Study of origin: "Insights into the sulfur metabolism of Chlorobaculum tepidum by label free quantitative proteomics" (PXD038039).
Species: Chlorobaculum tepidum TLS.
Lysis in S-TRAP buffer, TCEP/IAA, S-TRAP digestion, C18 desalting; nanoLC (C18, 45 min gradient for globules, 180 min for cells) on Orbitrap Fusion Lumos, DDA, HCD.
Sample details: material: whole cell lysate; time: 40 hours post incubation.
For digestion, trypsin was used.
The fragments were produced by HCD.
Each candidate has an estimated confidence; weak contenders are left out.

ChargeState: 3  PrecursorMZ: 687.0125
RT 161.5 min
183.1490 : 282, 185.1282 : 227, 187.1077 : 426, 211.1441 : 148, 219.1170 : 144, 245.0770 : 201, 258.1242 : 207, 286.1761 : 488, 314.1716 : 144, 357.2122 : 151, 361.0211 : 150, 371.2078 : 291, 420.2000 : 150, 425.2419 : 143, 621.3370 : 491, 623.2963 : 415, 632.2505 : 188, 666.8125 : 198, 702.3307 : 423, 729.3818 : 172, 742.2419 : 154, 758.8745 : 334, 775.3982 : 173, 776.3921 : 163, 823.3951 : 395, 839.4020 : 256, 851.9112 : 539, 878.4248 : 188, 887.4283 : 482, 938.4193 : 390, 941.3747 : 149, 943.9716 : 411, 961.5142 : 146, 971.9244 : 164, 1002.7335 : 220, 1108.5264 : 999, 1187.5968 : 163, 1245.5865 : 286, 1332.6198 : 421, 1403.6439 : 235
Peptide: TALAWLASHGLDSDAEFVR
ID confidence: high
Mods: none
Share of listed intensity explained: 67%
Cleavages seen: 11 of 18
Fragment assignments: 621.3370 (y5), 823.3951 (y7), 938.4193 (y8), 1108.5264 (y10), 1245.5865 (y11), 623.2963 (y11++), 1332.6198 (y12), 666.8125 (y12++), 1403.6439 (y13), 702.3307 (y13++), 758.8745 (y14++), 851.9112 (y15++), 887.4283 (y16++), 943.9716 (y17++), 286.1761 (b3), 357.2122 (b4), 878.4248 (y16-H2O++), 185.1282 (internal AL), 258.1242 (internal AW), 371.2078 (internal LAW)